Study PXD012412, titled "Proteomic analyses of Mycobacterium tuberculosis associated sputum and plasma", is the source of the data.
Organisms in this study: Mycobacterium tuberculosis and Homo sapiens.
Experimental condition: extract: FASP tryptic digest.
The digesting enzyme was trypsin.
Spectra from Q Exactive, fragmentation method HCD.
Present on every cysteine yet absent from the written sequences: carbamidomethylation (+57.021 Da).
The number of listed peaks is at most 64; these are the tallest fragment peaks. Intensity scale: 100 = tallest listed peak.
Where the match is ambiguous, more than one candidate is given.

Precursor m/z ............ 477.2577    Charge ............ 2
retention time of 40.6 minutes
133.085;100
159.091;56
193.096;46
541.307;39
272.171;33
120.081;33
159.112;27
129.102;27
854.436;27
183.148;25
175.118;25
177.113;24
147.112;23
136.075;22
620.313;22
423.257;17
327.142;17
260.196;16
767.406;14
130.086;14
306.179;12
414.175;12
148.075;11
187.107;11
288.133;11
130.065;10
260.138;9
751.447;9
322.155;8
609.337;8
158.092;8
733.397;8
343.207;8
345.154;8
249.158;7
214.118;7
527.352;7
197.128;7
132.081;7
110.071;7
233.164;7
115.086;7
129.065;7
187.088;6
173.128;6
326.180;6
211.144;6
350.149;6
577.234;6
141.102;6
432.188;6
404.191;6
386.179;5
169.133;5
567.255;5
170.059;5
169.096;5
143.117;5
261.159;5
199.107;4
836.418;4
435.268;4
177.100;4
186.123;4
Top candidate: VSGTWYLK (0.99)
Modified residues: none; Monoisotopic mass: 952.5018 Da; Backbone bonds with an ion: 6 of 7; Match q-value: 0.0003; Observed mass: 952.501 Da; Cleavage: one end was not made by the enzyme
Matched peaks: imm W 159.091 | a2 159.112 | y1-H2O 129.102 | y7 854.436 | y1 147.112 | imm Y 136.075 | y3 423.257 | int GTW-H2O 327.142 | y2 260.196 | y6 767.406 | y1-NH3 130.086 | b2 187.107 | y4 609.337 | int GTW 345.154 | int SGTW 432.188 | b2-H2O 169.096 | y7-H2O 836.418